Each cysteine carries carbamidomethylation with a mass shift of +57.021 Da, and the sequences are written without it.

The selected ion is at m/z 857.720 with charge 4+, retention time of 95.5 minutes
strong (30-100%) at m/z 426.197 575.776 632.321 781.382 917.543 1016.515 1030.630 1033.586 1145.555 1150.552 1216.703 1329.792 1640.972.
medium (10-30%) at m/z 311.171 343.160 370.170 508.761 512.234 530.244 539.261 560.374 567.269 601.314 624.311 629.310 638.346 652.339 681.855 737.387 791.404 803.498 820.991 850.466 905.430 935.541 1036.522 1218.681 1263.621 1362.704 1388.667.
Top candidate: SKDHAIEPSANLVPVNDPTLLWINSGVATLKK
ID confidence: 0.90
Alternatives: none in contention
Formula: C154H251N41O47
Theoretical neutral mass: 3426.8511 Da
Share of listed intensity explained: 68%
Protein: Alanine--tRNA ligase (alaS, Q8CWY0)
Protein positions: 19-50
Species: Streptococcus mutans
Measured neutral mass: 3426.851 Da
Residues whose order the peaks leave open: S1-A5, P8-A10, P14-V15, N16-D17, P18-L20, S25-V27, A28-K32
Fragment annotation: internal PVND at 426.197, y19²⁺ at 1033.586, y11 at 1216.703, b11²⁺ at 575.776, y15 at 1640.972, b12²⁺ at 632.321, b11 at 1150.552, b7 at 781.382, y12 at 1329.792, y9 at 917.543, y10 at 1030.630, b10 at 1036.522, b6 at 652.339, internal PVN at 311.171, b13 at 1362.704, b12 at 1263.621, y15²⁺ at 820.991, b13²⁺ at 681.855, internal PSAN at 370.170, y8 at 803.498, y5 at 560.374, y17²⁺ at 935.541, b5 at 539.261, b11-NH3²⁺ at 567.269

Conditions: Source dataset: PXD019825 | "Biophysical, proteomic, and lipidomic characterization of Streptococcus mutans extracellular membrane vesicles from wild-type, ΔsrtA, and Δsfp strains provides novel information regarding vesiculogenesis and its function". Taxon: Streptococcus mutans serotype C. Sample details: material: cytoplasmic membrane; medium: Terleckyj defined medium; genotype: wild type. Proteins were cut into peptides with trypsin. Recorded on Q Exactive HF.